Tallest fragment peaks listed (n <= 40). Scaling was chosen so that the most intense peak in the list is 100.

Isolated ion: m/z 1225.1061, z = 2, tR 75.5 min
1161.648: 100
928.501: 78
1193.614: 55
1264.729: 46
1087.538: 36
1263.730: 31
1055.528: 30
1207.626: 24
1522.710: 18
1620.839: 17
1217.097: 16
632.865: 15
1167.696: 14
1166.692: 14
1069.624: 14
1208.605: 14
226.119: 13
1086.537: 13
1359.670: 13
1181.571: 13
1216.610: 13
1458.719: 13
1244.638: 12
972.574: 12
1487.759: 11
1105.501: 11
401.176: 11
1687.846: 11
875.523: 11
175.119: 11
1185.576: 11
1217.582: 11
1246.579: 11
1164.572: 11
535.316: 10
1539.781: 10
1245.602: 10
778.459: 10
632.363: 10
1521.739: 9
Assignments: 175.119 (y1); 928.501 (y8); 1521.739 (b13); 1216.610 (prec-NH3++)
Sequences that fit:
#1 YLPELM(ox)AEKDSLDPSFTHALR: low, 60%

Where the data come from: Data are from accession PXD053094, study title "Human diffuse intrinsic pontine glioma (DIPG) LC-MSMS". The specimen is from Homo sapiens. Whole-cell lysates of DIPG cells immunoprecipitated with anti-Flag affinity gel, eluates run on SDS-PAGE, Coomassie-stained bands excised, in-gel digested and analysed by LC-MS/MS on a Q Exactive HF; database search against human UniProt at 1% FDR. Peptides were generated by digestion with trypsin. These are HCD spectra acquired on Q Exactive HF.